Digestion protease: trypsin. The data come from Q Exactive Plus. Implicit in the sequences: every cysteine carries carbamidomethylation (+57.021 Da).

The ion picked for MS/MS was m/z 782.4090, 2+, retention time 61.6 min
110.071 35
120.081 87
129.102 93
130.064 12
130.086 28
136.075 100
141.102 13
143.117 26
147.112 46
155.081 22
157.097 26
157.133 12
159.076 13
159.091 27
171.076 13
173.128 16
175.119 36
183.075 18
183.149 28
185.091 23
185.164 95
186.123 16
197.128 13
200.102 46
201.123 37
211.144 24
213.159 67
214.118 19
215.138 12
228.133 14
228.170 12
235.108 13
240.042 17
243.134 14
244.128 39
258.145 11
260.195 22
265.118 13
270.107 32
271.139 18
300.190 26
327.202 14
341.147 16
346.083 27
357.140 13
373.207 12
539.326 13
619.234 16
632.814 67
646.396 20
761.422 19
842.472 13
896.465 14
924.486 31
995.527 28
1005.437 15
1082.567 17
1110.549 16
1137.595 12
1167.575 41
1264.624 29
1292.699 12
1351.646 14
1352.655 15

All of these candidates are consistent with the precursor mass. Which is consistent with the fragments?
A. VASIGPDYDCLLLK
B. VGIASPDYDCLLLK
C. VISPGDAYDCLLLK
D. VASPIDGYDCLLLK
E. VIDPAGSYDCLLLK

C (VISPGDAYDCLLLK). The counts of b and y ions that match are 6 for A, 6 for B, 13 for C, 6 for D and 7 for E.

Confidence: 0.99
Labelled peaks: y1 147.112 | y2 260.195 | y5 646.396 | y6 761.422 | y7 924.486 | y8 995.527 | y9 1110.549 | y10 1167.575 | y11 1264.624 | y11++ 632.814 | y12 1351.646 | b2 213.159 | b3 300.190 | y1-H2O 129.102 | y1-NH3 130.086 | a2 185.164 | internal-PGD 270.107 | internal-PGDA 341.147 | internal-SPGD 357.140 | internal-PGDAYD 619.234 | immonium Y 136.075 | y12 isotope 1352.655